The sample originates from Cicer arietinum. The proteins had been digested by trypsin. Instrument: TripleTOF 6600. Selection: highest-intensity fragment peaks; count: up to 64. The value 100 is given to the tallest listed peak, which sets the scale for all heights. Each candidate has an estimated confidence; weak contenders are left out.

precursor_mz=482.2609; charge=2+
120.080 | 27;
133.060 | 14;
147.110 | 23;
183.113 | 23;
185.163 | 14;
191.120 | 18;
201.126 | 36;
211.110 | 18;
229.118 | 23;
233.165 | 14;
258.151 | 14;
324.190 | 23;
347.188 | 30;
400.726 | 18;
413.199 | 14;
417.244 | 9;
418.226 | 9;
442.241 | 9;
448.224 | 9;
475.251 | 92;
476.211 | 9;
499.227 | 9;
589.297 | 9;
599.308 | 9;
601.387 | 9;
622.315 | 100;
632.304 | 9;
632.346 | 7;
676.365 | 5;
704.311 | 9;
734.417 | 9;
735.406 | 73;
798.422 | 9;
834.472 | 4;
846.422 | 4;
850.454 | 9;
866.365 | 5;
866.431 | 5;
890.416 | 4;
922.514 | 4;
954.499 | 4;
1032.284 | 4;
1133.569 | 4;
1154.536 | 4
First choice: EVLFGAAEK
Certainty: confident
Mass error: -0.1 ppm
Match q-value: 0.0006
Protein match: Nicotinamidase 1-like (LOC101513401, A0A1S3EAK8)
Residues: 236-244
Species: Cicer arietinum
Measured neutral mass: 962.507 Da
Order not fixed by the main ion series: A7-E8
Fragment annotation: 147.110: y1; 347.188: y3; 418.226: y4; 475.251: y5; 622.315: y6; 735.406: y7; 834.472: y8; 229.118: b2; 211.110: b2-H2O; 324.190: b3-H2O; 599.308: b6-H2O; 201.126: a2; 417.244: internal-VLFG; 120.080: immonium F